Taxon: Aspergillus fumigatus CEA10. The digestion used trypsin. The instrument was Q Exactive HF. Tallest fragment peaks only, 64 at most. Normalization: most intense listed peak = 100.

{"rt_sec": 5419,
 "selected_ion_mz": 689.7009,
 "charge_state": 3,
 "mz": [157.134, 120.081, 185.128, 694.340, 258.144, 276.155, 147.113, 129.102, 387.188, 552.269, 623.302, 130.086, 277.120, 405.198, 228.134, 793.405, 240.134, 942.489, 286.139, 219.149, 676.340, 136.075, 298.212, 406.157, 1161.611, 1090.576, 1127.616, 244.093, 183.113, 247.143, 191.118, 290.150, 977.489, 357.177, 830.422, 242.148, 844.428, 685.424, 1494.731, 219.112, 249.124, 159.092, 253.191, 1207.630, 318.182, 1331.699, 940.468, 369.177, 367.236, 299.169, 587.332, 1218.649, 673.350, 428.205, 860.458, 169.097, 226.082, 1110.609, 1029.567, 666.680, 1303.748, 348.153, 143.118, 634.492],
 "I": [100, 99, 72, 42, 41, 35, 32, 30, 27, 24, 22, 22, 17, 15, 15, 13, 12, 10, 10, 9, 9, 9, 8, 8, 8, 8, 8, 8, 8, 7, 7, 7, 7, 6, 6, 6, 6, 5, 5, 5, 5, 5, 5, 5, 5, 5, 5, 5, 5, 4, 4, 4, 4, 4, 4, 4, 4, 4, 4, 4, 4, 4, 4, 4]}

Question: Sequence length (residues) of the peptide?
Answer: A total of 18 residues.

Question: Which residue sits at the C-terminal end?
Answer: K, lysine.

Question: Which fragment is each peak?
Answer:
y1	147.113
y2	276.155
y3	405.198
y4	552.269
y5	623.302
y6	694.340
y7	793.405
y8	940.468
y11	1207.630
y17^2	977.489
b2	185.128
b3	298.212
b7	860.458
b10	1127.616
y1-18	129.102
y1-17	130.086
y2-18	258.144
y3-18	387.188
y6-18	676.340
b10-17	1110.609
a2	157.134
int(PA)	169.097
int(AF-28)	191.118
int(AF)	219.112
int(VF-28)	219.149
int(NE-18)	226.082
int(LN)	228.134
int(VAA)	242.148
int(NE)	244.093
int(VF)	247.143
int(FE-28)	249.124
int(FE)	277.120
int(AAF)	290.150
int(ALN)	299.169
int(AVF)	318.182
int(AFE)	348.153
int(LNE)	357.177
int(FEE)	406.157
immonium F	120.081
immonium Y	136.075

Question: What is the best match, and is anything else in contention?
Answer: LALNEYRPAVFVAAFEEK [99%]

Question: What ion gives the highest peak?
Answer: m/z 157.134 corresponds to a2, i.e. the first 2 residues (LA), charge 1+, minus CO.

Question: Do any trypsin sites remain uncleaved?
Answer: No site was missed.

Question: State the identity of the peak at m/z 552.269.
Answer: Assignment for m/z 552.269: y4, i.e. the last 4 residues (FEEK), charge 1+.